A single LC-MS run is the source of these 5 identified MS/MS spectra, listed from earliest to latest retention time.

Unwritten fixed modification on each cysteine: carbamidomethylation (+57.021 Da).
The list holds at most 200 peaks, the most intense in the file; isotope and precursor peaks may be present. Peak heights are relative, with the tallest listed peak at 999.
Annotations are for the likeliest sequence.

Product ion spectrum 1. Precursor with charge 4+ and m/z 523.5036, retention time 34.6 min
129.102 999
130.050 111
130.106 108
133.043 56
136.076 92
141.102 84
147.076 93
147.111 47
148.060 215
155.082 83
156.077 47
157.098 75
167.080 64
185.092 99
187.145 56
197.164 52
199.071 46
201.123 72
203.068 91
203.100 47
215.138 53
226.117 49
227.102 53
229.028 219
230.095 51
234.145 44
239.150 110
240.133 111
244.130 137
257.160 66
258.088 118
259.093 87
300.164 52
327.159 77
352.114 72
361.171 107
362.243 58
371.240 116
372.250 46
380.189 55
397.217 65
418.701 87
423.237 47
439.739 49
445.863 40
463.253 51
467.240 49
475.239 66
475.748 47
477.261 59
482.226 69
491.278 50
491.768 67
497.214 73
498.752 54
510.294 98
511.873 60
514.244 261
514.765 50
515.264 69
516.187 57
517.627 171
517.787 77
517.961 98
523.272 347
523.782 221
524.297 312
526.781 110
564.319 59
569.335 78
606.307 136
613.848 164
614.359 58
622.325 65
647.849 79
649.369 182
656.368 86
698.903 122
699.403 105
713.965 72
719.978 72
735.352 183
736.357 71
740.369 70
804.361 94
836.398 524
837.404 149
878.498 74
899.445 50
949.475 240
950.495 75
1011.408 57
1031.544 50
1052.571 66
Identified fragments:
147.111: y1
234.145: y2
362.243: y3
477.261: y4
606.307: y5
735.352: y6
836.398: y7
418.701: y7^2
949.475: y8
475.239: y8^2
257.160: b2
514.244: b4
129.102: y1-H2O
239.150: b2-H2O
240.133: b2-NH3
497.214: b4-NH3
1011.408: b9-H2O
133.043: Imm-C(cam)
130.106: y1-H2O 13C
736.357: y6 13C
837.404: y7 13C
Sequence: KQPCPSESDIITEEDKSK
Assignment confidence: 99%
Intensity explained: 35%
Bond coverage: 10 of 17
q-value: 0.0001
Protein's organism: Homo sapiens
Order taken from the database: K1-Q2, P3-C4, P5-I10

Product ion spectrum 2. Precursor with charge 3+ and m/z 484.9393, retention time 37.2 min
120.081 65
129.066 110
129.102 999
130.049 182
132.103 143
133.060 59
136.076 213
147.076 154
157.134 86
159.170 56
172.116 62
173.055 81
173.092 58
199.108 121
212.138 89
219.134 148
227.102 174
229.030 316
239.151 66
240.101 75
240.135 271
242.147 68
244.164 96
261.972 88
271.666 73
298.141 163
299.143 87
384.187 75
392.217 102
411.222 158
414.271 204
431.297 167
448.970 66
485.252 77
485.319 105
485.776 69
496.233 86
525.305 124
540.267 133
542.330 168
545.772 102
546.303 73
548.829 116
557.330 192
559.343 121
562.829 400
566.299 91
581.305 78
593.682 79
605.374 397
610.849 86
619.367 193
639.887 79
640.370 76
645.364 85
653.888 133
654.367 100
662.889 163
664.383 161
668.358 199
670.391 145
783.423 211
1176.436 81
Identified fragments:
244.164: y2
557.330: y5
783.423: y7
392.217: y7^2
414.271: b4
542.330: b5
271.666: b5^2
670.391: b6
668.358: y6-H2O
212.138: b2-H2O
525.305: b5-NH3
Sequence: KTALQQPEAIEKP
Assignment confidence: 90%
Intensity explained: 18%
Bond coverage: 5 of 12
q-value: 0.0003
Protein's organism: Homo sapiens
Order taken from the database: K1-L4, P7-E8, A9-E11, K12-P13

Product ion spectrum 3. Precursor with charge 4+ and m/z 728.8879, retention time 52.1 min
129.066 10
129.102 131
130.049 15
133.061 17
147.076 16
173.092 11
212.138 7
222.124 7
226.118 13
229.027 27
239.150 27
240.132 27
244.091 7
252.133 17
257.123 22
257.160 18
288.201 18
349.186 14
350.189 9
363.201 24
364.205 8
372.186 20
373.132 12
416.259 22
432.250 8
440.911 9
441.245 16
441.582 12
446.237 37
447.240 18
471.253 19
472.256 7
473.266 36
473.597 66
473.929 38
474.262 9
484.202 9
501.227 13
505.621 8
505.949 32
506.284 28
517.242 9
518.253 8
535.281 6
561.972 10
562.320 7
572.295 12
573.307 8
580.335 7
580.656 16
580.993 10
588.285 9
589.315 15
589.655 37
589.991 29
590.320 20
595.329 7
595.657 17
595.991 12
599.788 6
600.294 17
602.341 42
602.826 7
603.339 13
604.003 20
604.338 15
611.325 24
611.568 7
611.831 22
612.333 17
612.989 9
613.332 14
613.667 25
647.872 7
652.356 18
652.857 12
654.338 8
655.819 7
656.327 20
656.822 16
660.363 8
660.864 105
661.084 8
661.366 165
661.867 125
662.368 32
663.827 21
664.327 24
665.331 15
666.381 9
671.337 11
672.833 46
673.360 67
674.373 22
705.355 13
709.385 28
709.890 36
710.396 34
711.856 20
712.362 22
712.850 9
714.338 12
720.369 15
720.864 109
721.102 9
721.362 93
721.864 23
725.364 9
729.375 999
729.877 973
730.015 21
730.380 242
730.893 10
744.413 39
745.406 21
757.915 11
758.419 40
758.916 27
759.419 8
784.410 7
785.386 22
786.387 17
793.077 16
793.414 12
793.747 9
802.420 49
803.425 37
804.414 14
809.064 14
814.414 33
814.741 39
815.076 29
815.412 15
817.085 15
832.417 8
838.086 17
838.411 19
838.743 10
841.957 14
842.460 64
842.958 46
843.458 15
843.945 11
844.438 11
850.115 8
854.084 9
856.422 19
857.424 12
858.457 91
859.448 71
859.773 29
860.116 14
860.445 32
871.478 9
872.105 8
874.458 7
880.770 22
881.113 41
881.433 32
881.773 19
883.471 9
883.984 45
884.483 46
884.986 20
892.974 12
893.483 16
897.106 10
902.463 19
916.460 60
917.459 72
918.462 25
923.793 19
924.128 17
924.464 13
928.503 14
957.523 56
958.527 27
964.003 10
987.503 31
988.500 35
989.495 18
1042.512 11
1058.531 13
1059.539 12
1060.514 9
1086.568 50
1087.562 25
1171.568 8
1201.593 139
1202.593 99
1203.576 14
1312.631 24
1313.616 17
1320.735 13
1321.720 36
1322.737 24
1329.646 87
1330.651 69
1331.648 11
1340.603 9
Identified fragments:
133.061: y1
471.253: y4
705.355: y6
802.420: y7
859.448: y8
916.460: y9
987.503: y10
1058.531: y11
666.381: b6
611.325: b11^2
1320.735: b12
660.864: b12^2
440.911: b12^3
709.385: b13^2
473.266: b13^3
757.915: b14^2
505.621: b14^3
841.957: b16^2
595.329: b17^3
785.386: y7-NH3
602.826: b11-NH3^2
652.356: b12-NH3^2
883.471: b17-H2O^2
883.984: b17-NH3^2
472.256: y4 13C
611.831: b11^2 13C
612.333: b11^2 13C2
652.857: b12-NH3^2 13C
661.366: b12^2 13C
661.867: b12^2 13C2
662.368: b12^2 13C3
709.890: b13^2 13C
710.396: b13^2 13C2
786.387: y7-NH3 13C
803.425: y7 13C
860.445: y8 13C
884.483: b17-NH3^2 13C
884.986: b17-NH3^2 13C2
988.500: y10 13C
989.495: y10 13C2
1059.539: y11 13C
Sequence: KPQLAQKPSQDVPPPATAAAGGPPHPQLN
Assignment confidence: 85%
Not ruled out: anything else 15%
Intensity explained: 18%
Bond coverage: 15 of 28
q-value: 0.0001
Protein's organism: Homo sapiens
Order taken from the database: K1-Q6, K7-D11, P15-A16, P24-H25, P26-L28

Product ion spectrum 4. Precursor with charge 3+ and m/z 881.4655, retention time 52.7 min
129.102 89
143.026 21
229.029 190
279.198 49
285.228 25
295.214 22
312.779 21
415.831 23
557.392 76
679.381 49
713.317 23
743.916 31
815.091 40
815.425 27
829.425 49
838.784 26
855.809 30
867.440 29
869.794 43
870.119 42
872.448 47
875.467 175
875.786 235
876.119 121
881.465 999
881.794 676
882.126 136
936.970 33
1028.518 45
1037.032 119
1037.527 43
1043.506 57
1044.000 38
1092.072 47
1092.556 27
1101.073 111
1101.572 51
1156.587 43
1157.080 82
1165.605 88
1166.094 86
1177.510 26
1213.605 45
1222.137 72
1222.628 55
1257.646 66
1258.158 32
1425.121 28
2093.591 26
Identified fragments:
557.392: y4
279.198: y4^2
679.381: y12^2
743.916: y13^2
872.448: y15^2
936.970: y16^2
1037.032: y18^2
1101.073: y19^2
1165.605: y20^2
1222.137: y21^2
815.091: y21^3
1257.646: y22^2
1156.587: b10
1043.506: b19^2
1028.518: y18-NH3^2
1092.072: y19-H2O^2
1092.556: y19-NH3^2
1157.080: y20-NH3^2
1213.605: y21-NH3^2
295.214: b3-H2O
285.228: a3
875.467: prec-H2O^3
875.786: prec-NH3^3
881.465: prec^3
815.425: y21^3 13C
876.119: prec-NH3^3 13C
881.794: prec^3 13C
882.126: prec^3 13C2
1037.527: y18^2 13C
1044.000: b19^2 13C
1101.572: y19^2 13C
1258.158: y22^2 13C
Sequence: KAIEQSIEQEEGLNRSSADLRIR
Assignment confidence: 90%
Intensity explained: 82%
Bond coverage: 10 of 22
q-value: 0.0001
Protein's organism: Homo sapiens
Order taken from the database: S6-I7, Q9-E10, G12-D19, L20-R23

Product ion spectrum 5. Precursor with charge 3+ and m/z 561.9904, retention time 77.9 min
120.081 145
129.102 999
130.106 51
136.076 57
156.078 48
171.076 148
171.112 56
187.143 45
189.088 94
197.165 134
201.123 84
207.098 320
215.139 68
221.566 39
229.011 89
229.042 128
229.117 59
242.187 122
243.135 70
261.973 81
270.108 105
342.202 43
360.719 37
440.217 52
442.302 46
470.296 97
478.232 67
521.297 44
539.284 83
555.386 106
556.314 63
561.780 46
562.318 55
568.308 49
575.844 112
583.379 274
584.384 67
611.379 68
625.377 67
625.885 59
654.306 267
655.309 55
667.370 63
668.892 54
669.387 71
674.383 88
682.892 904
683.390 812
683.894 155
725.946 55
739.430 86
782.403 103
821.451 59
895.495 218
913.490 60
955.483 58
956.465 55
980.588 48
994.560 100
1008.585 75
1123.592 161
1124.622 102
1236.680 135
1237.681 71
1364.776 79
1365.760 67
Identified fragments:
207.098: y2
242.187: b2
470.296: b4
583.379: b5
575.844: b11^2
625.377: b12^2
1364.776: b13
682.892: b13^2
739.430: b14^2
189.088: y2-H2O
674.383: b13-NH3^2
442.302: a4
555.386: a5
556.314: prec-NH3^3
270.108: int(PGD)
342.202: int(IEV)
440.217: int(PGDLG)
539.284: int(PGDLGV)
584.384: b5 13C
683.390: b13^2 13C
683.894: b13^2 13C2
Sequence: KIEVIKPGDLGVDLTS
Assignment confidence: 99%
Intensity explained: 45%
Bond coverage: 7 of 15
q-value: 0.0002
Protein's organism: Homo sapiens
Order taken from the database: K1-I2, E3-V4, K6-G11, T15-S16

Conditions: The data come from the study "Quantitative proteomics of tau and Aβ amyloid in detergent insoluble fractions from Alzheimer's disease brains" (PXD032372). Sample organism: Homo sapiens. Conditions of this sample: material: frontal cortex; clinical group: Alzheimer's disease. Proteins were proteolysed with Lys-N. MS instrument: Orbitrap Eclipse | fragmentation: HCD.